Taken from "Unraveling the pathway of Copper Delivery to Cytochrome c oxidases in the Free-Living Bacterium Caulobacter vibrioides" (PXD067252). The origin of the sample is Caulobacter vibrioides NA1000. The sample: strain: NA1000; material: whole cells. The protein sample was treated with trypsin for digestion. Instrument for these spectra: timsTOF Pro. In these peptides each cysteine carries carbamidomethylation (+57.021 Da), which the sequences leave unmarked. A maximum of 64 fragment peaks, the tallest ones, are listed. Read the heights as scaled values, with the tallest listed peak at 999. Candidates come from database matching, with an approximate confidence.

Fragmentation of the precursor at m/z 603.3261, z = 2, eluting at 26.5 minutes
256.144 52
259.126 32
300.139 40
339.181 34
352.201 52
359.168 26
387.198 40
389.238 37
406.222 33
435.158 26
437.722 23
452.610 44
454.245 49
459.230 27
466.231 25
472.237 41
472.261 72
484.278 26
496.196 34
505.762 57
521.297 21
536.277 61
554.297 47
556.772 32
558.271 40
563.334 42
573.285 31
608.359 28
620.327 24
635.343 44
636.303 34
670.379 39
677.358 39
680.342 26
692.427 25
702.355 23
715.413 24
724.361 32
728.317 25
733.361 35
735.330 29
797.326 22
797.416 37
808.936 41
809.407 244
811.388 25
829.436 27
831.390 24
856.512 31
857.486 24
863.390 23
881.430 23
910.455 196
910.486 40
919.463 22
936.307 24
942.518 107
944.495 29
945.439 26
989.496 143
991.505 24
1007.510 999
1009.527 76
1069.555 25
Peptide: VVPTSSVM(ox)LEK (firm, 99%)
Mods: oxidation on M8
Intensity explained: 50%
Cleavages seen: 7 of 10
Source protein: Glutamine--fructose-6-phosphate aminotransferase [isomerizing] (glmS, Q9ABV2)
Location: 235-245
Species: Caulobacter vibrioides
Measured neutral mass: 1204.638 Da
Stretches of unproven order: L9-K11
Fragment annotation: y2-NH3 (259.126), y3 (389.238), int. PTSSV (472.237), b5 (484.278), y4 (536.277), y5 (635.343), b7 (670.379), y7 (809.407), y8 (910.455), y9-H2O (989.496), y9 (1007.510)